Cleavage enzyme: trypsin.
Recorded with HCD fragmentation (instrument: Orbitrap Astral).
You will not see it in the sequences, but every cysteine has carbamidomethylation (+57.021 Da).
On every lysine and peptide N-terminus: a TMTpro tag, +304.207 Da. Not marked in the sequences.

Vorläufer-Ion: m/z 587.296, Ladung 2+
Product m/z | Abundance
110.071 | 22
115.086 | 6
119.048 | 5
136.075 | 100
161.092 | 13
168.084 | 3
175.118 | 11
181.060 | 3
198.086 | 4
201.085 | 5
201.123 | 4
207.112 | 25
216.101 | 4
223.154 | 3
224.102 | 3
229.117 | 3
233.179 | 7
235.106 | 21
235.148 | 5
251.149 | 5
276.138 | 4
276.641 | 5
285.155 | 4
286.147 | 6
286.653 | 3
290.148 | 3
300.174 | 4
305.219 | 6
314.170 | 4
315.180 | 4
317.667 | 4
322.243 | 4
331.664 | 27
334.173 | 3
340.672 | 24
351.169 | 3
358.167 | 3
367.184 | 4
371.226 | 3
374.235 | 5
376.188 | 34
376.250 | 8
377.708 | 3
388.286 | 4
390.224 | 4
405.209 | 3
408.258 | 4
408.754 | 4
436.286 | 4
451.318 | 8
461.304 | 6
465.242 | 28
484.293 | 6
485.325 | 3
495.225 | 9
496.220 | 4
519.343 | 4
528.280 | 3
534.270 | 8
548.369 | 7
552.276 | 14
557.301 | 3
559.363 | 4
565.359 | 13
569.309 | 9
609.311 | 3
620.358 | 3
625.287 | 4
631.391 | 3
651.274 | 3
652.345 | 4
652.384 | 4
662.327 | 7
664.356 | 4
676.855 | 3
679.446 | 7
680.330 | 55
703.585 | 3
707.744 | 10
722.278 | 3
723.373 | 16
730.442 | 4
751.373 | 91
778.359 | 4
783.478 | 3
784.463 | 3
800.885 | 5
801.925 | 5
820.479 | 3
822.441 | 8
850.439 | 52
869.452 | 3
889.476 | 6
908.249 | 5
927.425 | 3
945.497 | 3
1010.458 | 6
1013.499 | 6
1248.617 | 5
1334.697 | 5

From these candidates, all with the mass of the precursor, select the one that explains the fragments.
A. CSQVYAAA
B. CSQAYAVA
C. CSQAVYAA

(C)
Count of matched b and y ions: 5 for A, 4 for B and 7 for C.

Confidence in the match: 98%
Fragment matches: 136.075 (imm(Y)), 161.092 (y2), 207.112 (internal YA-CO), 235.106 (internal YA), 334.173 (internal AVY), 405.209 (y4-H2O), 465.242 (b1), 534.270 (b2-H2O), 552.276 (b2), 652.345 (a3), 662.327 (b3-H2O), 680.330 (b3), 723.373 (a4), 751.373 (b4), 822.441 (a5), 850.439 (b5), 1013.499 (b6)